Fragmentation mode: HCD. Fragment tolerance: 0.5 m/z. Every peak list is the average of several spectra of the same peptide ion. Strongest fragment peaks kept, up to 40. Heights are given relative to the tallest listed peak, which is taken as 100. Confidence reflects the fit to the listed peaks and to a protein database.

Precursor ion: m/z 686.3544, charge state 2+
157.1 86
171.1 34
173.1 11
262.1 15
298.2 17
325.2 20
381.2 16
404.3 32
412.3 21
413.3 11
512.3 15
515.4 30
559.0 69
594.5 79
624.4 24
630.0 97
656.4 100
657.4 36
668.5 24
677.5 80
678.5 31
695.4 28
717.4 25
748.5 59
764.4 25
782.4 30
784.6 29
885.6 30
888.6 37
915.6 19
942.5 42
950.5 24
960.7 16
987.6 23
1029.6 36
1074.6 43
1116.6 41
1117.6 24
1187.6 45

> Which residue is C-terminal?
K = lysine.

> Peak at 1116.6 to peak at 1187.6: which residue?
The difference is 71.0, which corresponds to alanine (A), residue mass 71.0.

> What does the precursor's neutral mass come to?
With 1.00728 as the proton mass, (m/z − 1.00728) × 2 = 1370.694 Da.

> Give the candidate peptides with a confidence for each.
IAASSGHASWISGK (confidence 99%)

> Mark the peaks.
404.3 y4+, 748.5 y7+ +ASW, 885.6 y8+ +H, 942.5 y9+ +G, 1029.6 y10+ +S, 515.4 y10++, 1116.6 y11+ +S, 559.0 y11++, 1187.6 y12+ +A, 594.5 y12++, 630.0 y13++ +A, 624.4 b7+, 695.4 b8+ +A, 782.4 b9+ +S, 325.2 b4-H2O+, 412.3 b5-H2O+, 764.4 b9-H2O+, 950.5 b10-H2O+, 157.1 a2+, 1117.6 y11+ isotope

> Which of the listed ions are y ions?
y4, y7, y8, y9, y10, y11, y12 and y13.

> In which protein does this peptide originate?
Riboflavin biosynthesis protein PYRR, chloroplastic (PYRR, K7WIZ6), residues 229 to 242.

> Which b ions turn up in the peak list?
b7, b8 and b9.